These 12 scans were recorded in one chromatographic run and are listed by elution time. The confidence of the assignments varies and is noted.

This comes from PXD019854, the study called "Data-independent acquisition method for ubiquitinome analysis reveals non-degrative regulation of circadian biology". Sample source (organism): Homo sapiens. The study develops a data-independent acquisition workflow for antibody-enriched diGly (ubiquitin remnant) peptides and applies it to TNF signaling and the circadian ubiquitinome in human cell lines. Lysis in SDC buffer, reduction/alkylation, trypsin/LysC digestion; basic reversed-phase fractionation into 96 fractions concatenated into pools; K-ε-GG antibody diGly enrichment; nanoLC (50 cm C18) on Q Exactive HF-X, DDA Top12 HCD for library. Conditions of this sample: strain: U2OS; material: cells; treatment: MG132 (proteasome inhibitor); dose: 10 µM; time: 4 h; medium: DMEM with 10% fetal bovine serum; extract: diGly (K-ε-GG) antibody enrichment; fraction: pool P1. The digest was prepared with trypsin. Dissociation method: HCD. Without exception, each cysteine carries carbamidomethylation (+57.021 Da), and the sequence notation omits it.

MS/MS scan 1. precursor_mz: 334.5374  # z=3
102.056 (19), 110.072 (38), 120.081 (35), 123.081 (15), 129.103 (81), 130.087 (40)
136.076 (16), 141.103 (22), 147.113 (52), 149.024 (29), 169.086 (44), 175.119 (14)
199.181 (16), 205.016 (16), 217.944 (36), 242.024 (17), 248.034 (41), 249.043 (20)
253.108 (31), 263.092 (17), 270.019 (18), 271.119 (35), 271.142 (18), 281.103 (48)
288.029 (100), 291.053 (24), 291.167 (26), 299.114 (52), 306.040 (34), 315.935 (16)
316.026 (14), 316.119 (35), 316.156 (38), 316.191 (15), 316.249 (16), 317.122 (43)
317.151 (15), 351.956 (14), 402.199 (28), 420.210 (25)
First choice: IK(+114.04)LIEGSK
Reliability: likely
Peak assignments: {"y1-H2O": 129.103, "y1": 147.113, "y1-NH3": 130.087, "y4-H2O": 402.199, "y3": 291.167, "y4": 420.210, "imm(E)": 102.056}

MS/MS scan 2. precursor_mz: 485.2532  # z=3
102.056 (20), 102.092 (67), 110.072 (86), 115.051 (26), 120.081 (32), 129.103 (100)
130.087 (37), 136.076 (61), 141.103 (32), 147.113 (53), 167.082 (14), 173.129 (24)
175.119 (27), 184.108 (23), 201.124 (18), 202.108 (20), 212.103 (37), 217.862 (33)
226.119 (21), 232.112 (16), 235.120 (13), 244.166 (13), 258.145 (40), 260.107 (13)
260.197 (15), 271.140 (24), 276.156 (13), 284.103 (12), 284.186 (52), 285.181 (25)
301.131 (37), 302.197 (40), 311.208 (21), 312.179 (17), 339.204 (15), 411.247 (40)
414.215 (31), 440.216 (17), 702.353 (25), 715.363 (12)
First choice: K(+114.04)DEIENSIVHR
Reliability: probable
Peak assignments: {"imm(H)": 110.072, "y3": 411.247, "y1": 175.119, "imm(E)": 102.056, "y2": 312.179}

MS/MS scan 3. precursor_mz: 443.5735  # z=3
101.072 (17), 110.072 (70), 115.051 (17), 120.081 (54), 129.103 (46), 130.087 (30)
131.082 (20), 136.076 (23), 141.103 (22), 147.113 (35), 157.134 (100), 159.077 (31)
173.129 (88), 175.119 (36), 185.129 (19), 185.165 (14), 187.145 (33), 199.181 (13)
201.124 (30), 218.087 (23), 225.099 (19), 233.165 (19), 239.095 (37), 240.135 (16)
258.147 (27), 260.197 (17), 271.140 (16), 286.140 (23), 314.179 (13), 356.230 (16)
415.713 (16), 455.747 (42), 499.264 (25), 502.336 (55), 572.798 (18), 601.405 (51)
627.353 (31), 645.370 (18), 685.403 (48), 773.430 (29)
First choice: ALFSHQDK(+114.04)LR
Reliability: confident
Peak assignments: {"a2": 157.134, "imm(H)": 110.072, "imm(F)": 120.081, "y6^2": 455.747, "y1": 175.119, "y4-H2O": 627.353, "y5": 773.430, "y7^2": 499.264, "b2": 185.129, "y8^2": 572.798, "y4": 645.370, "imm(Q)": 101.072, "y4-H2O^2": 314.179}

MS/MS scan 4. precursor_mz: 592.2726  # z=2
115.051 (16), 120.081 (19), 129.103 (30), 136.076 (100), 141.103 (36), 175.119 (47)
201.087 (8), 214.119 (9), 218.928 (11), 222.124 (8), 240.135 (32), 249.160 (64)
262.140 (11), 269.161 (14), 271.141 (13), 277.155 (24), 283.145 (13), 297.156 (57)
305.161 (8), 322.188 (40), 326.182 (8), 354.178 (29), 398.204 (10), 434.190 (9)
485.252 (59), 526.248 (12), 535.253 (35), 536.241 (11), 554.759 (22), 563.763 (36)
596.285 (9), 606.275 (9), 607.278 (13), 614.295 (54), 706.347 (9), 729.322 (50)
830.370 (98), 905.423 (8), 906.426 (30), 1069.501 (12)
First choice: (-17.03)-QK(+114.04)TDEYFR
Reliability: confident
Peak assignments: {"imm(Y)": 136.076, "y6": 830.370, "y3": 485.252, "y4": 614.295, "y5": 729.322, "y1": 175.119, "y2": 322.188, "b2": 354.178, "imm(F)": 120.081, "y4-H2O": 596.285, "y2-NH3": 305.161, "a2": 326.182}

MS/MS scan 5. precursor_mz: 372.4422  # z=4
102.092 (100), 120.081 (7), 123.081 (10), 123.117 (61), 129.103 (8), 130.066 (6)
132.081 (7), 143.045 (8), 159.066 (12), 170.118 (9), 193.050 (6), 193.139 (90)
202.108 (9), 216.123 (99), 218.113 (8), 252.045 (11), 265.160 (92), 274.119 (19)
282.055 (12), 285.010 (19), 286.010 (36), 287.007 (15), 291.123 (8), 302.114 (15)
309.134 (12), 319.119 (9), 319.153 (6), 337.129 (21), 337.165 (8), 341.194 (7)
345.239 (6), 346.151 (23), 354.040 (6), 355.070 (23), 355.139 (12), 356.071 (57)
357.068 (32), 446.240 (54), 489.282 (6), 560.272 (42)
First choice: DWVLNEFK(+114.04)HGK
Reliability: possible
Peak assignments: {"a2": 274.119, "b2": 302.114, "y1-H2O": 129.103, "imm(F)": 120.081, "y3": 341.194}

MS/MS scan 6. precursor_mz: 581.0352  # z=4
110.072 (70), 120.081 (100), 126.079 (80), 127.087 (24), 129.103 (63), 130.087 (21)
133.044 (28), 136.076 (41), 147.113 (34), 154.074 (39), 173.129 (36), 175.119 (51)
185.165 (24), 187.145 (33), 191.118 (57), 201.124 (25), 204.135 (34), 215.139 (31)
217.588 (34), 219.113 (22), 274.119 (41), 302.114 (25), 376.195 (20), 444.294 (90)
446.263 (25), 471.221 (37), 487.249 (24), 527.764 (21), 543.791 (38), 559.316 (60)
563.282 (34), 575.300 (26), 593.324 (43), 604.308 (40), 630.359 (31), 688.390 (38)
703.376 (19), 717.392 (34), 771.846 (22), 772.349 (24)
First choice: FAPK(+114.04)HM(+15.99)GLM(+15.99)LATCSADGIVR
Reliability: probable
Peak assignments: {"imm(F)": 120.081, "y4": 444.294, "imm(H)": 110.072, "y5": 559.316, "a2": 191.118, "y1": 175.119, "y7": 717.392, "y6": 630.359, "imm(C(cam))": 133.044, "b2": 219.113}

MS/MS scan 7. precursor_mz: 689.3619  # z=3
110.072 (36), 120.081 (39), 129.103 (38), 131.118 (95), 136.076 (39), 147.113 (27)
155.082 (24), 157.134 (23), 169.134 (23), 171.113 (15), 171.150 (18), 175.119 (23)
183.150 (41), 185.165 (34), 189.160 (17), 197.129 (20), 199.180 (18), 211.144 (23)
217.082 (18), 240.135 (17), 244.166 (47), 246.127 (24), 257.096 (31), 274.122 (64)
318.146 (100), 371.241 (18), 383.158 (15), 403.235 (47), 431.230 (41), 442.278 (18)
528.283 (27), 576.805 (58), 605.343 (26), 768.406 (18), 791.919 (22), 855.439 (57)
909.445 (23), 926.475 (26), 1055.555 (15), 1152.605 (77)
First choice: LCPLPGYLPPTK(+114.04)NGAEPK
Reliability: probable
Peak assignments: {"int PGY": 318.146, "y10": 1152.605, "b2": 274.122, "y10^2": 576.805, "y2": 244.166, "int LPGY": 431.230, "imm(Y)": 136.076, "y1-H2O": 129.103, "y1": 147.113, "y9^2": 528.283, "a2": 246.127, "y14^2": 791.919, "y9": 1055.555}

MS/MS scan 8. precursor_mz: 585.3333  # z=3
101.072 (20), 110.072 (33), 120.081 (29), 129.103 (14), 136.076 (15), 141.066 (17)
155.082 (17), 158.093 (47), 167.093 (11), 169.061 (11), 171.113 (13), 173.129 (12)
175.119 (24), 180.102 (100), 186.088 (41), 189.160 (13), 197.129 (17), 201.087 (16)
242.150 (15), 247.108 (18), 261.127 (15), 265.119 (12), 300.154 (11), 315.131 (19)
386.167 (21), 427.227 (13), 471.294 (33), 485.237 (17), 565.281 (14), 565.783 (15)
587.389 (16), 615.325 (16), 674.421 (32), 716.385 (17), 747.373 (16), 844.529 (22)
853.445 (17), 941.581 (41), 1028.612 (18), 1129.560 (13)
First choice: NAEAVLQSPGLSGKVKR
Reliability: probable
Peak assignments: {"a2": 158.093, "b2": 186.088, "y9": 941.581, "y9^2": 471.294, "y6": 674.421, "y1": 175.119, "y8": 844.529, "b4": 386.167, "b3": 315.131, "y10": 1028.612, "b5": 485.237, "y5": 587.389, "int EAV": 300.154, "b2-NH3": 169.061}

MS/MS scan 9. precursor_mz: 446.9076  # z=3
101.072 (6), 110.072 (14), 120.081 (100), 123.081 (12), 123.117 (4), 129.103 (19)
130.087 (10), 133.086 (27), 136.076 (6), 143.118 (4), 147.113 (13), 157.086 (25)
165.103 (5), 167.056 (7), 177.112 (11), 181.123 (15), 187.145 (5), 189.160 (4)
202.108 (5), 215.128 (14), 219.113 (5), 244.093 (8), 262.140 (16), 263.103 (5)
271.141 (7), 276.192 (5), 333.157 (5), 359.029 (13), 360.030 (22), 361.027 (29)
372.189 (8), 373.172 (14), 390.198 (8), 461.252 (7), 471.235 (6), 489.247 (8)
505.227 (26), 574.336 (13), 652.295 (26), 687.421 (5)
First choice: LK(+114.04)FALFDQDK
Reliability: confident
Peak assignments: {"imm(F)": 120.081, "y4": 505.227, "y5": 652.295, "y1-H2O": 129.103, "y2": 262.140, "y3-NH3": 373.172, "b4": 574.336, "y1": 147.113, "y1-NH3": 130.087, "y3-H2O": 372.189, "y3": 390.198, "int DQ": 244.093, "int K(+114.04)FA": 461.252, "imm(Q)": 101.072, "int FD": 263.103, "b5": 687.421, "int FA": 219.113}

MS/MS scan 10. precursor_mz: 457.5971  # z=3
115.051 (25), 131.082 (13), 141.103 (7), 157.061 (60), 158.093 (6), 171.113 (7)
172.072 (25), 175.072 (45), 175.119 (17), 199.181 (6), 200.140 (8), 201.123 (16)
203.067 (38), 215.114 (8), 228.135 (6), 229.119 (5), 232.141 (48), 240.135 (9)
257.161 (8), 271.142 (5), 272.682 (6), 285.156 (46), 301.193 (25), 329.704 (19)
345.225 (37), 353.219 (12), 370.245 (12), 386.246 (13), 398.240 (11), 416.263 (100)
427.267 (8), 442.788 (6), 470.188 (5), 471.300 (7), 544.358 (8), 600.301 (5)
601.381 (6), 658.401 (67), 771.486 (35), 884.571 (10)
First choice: SDLGNLLK(+114.04)ALGR
Reliability: confident
Peak assignments: {"y4": 416.263, "y5": 658.401, "y2": 232.141, "int LGN": 285.156, "a2": 175.072, "b2": 203.067, "y3": 345.225, "y6": 771.486, "int GN": 172.072, "y5^2": 329.704, "y1": 175.119, "int DL-CO": 201.123, "y6^2": 386.246, "int LGNL": 398.240, "y7": 884.571, "y2-NH3": 215.114, "int LK(+114.04)A": 427.267, "int NL-CO": 200.140, "int LG": 171.113, "y7^2": 442.788, "y1-NH3": 158.093, "int NL": 228.135, "b5-NH3": 470.188, "b6": 600.301, "int DL": 229.119}

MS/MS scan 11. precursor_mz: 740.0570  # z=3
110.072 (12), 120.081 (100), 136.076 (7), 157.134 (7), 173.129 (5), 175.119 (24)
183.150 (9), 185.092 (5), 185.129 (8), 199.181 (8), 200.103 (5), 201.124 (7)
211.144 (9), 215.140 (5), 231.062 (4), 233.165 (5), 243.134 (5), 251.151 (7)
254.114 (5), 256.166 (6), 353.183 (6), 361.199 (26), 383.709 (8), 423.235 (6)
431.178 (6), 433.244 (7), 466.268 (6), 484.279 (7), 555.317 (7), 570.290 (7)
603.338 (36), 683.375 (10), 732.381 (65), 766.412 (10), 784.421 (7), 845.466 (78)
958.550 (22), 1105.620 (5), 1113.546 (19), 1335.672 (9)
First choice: LPSSVAQTVDDFLLEK(+114.04)WR
Reliability: confident
Peak assignments: {"imm(F)": 120.081, "y5": 845.466, "y4": 732.381, "y3": 603.338, "y2": 361.199, "y1": 175.119, "y6": 958.550, "b11": 1113.546, "b7": 683.375, "b8-H2O": 766.412, "y9": 1335.672, "b2": 211.144, "a2": 183.150, "int PSSVAQ": 570.290, "b5": 484.279, "b8": 784.421, "int TV": 201.124, "b6": 555.317, "y5^2": 423.235, "b5-H2O": 466.268, "int TVDD": 431.178, "int TV-CO": 173.129, "y7": 1105.620, "int LE": 243.134, "int PS": 185.092, "int LE-CO": 215.140, "int AQ": 200.103, "int DD": 231.062}

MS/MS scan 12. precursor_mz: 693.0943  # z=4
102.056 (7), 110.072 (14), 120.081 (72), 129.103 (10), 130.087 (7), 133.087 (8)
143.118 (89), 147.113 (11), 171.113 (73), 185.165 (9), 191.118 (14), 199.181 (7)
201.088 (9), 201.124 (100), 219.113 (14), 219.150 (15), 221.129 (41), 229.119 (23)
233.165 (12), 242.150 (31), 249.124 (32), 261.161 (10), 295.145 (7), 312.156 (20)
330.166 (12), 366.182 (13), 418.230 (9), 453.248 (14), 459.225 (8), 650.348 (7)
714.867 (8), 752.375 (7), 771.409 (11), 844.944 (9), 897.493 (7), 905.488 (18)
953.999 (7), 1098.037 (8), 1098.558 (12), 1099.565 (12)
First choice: DITFVAEFLTEHFNEAPDLYNRK
Reliability: possible
Peak assignments: {"a2": 201.124, "imm(F)": 120.081, "b2": 229.119, "b3-H2O": 312.156, "y7": 905.488, "y7^2": 453.248, "imm(H)": 110.072, "b3": 330.166, "y1": 147.113, "y1-H2O": 129.103, "b4-H2O": 459.225, "y12^2": 752.375, "y1-NH3": 130.087, "imm(E)": 102.056}